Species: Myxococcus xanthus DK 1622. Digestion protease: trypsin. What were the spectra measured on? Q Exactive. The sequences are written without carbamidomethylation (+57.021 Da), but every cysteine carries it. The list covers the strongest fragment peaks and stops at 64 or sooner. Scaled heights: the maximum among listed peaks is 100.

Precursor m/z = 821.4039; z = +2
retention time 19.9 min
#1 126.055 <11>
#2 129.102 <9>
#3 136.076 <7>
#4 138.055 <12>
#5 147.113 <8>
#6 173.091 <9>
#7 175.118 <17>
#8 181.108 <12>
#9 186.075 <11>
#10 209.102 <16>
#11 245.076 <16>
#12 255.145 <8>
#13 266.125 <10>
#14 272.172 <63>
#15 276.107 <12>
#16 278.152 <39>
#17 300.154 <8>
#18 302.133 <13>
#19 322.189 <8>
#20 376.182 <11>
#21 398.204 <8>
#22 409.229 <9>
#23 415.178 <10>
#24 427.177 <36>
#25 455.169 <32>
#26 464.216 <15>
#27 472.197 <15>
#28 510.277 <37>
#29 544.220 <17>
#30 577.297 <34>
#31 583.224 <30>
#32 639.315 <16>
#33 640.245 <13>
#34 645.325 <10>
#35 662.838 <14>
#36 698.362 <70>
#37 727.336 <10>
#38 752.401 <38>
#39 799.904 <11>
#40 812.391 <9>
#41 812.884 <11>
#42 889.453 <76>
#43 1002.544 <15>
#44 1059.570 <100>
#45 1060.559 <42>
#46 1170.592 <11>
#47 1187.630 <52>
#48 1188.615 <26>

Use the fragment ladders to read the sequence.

In neutral form, the 2+ precursor at m/z 821.4039 has a mass of 1640.793 Da.

The y series is read from the C-terminus and starts from water plus a proton (19.018):
y1 175.118: +156.100 = R
y2 272.172: +97.054 = P
y3 409.229: +137.057 = H
y4 510.277: +101.048 = T
y5 639.315: +129.038 = E
y6 752.401: +113.086 = L/I
y7 889.453: +137.052 = H
y8 1002.544: +113.091 = L/I
y9 1059.570: +57.026 = G
y10 1187.630: +128.060 = Q
Mass difference, last y ion to MH+: 454.17 = an unresolved gap

The b series goes from the N-terminus, and its starting value is a proton (1.007):
b? 455.169: +454.162 = an unresolved gap
b? 583.224: +128.055 = Q
b? 640.245: +57.021 = G

Partial sequence: {454.162}QGLHLETHPR. L is written for L/I.

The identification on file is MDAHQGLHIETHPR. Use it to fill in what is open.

454.162 = MDAH (calculated 454.163)
The whole peptide comes to 1640.784 Da, against 1640.793 measured.

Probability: 0.90
Fragment matches: 175.118 -> y(1) | 181.108 -> int(AH-CO) | 209.102 -> int(AH) | 255.145 -> y(2)-NH3 | 266.125 -> int(HQ) | 272.172 -> y(2) | 409.229 -> y(3) | 427.177 -> a(4) | 455.169 -> b(4) | 510.277 -> y(4) | 583.224 -> b(5) | 639.315 -> y(5) | 640.245 -> b(6) | 662.838 -> y(11)²⁺ | 698.362 -> y(12)²⁺ | 752.401 -> y(6) | 812.391 -> precursor-H2O²⁺ | 812.884 -> precursor-NH3²⁺ | 889.453 -> y(7) | 1002.544 -> y(8) | 1059.570 -> y(9) | 1170.592 -> y(10)-NH3 | 1187.630 -> y(10)